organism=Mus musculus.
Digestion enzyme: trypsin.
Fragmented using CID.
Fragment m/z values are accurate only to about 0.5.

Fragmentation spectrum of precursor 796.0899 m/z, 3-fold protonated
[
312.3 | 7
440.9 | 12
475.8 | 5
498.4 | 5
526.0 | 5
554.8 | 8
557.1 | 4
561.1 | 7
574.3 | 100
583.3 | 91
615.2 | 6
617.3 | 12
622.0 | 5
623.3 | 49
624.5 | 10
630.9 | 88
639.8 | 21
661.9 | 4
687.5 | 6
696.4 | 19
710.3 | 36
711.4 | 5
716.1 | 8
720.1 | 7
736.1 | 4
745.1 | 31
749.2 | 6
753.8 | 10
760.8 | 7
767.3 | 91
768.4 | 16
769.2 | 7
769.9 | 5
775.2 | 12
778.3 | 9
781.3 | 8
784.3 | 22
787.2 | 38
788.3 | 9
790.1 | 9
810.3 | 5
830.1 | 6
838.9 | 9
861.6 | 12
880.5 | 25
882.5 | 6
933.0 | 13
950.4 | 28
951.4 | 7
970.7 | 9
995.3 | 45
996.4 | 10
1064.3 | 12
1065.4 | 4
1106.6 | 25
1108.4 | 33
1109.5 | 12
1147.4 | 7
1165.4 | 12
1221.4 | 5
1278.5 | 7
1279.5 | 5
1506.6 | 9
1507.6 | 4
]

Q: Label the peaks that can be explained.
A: 623.3: y_5 | 710.3: y_6 | 767.3: y_7 | 880.5: y_8 | 440.9: y_8++ | 995.3: y_9 | 498.4: y_9++ | 1108.4: y_10 | 554.8: y_10++ | 1221.4: y_11 | 661.9: y_12++ | 615.2: b_3 | 787.2: b_5 | 1064.3: b_7 | 1165.4: b_8 | 583.3: b_8++ | 1278.5: b_9 | 639.8: b_9++ | 696.4: b_10++ | 1506.6: b_11 | 753.8: b_11++ | 810.3: b_12++ | 838.9: b_13++ | 882.5: b_14++ | 1106.6: b_18++ | 749.2: y_7-H2O | 1147.4: b_8-H2O | 630.9: b_9-H2O++ | 950.4: b_6 or y_17++ | 790.1: p-H2O+++ | 624.5: y_5 isotope | 711.4: y_6 isotope | 768.4: y_7 isotope | 788.3: b_5 isotope | 996.4: y_9 isotope | 1065.4: b_7 isotope | 1109.5: y_10 isotope | 1279.5: b_9 isotope | 1507.6: b_11 isotope

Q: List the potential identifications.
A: [+229.1629]-EQQTAYNTLLDLGSPTLHR
Confidence in the match: very strong

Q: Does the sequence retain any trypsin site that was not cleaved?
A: It has none.

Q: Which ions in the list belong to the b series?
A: b3, b5, b7, b8, b9, b10, b11, b12, b13, b14 and b18.

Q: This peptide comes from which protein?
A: Astrotactin-1 (Astn1, Q61137), residues 1180 to 1198.

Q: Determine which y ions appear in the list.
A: y5, y6, y7, y8, y9, y10, y11 and y12.